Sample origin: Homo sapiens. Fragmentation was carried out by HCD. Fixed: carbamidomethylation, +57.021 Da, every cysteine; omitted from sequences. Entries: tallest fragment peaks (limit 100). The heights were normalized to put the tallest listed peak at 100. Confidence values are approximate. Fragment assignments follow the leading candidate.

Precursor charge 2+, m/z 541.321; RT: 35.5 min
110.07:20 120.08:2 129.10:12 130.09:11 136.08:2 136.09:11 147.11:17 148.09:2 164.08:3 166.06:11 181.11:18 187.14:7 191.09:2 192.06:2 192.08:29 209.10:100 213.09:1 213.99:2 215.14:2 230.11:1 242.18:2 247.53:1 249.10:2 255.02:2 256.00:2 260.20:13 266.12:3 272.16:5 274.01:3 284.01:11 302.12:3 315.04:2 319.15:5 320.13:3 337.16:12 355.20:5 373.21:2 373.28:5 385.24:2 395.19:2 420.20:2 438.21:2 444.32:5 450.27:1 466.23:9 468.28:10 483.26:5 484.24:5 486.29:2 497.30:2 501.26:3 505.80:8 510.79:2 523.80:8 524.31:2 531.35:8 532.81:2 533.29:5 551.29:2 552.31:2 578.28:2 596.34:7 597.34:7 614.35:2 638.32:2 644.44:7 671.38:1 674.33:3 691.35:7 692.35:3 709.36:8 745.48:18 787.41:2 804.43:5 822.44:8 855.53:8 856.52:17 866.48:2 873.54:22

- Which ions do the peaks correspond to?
  immonium H (110.07) | y1-H2O (129.10) | y1-NH3 (130.09) | y1 (147.11) | a2 (181.11) | TI-CO internal (187.14) | b2-H2O (191.09) | b2 (209.10) | TI internal (215.14) | QT internal (230.11) | y2-H2O (242.18) | y2 (260.20) | HQ internal (266.12) | ISA internal (272.16) | b3-H2O (319.15) | b3-NH3 (320.13) | b3 (337.16) | TISA internal (373.21) | y3 (373.28) | ISAL internal (385.24) | b4-H2O (420.20) | b4 (438.21) | y4 (444.32) | y9(2+) (505.80) | y5 (531.35) | p-NH3(2+) (532.81) | b5 (551.29) | b6 (638.32) | y6 (644.44) | b7-H2O (691.35) | b7-NH3 (692.35) | b7 (709.36) | y7 (745.48) | b8-H2O (804.43) | b8 (822.44) | y8-H2O (855.53) | y8-NH3 (856.52) | y8 (873.54)

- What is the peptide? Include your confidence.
  AHQTISALIK (99%)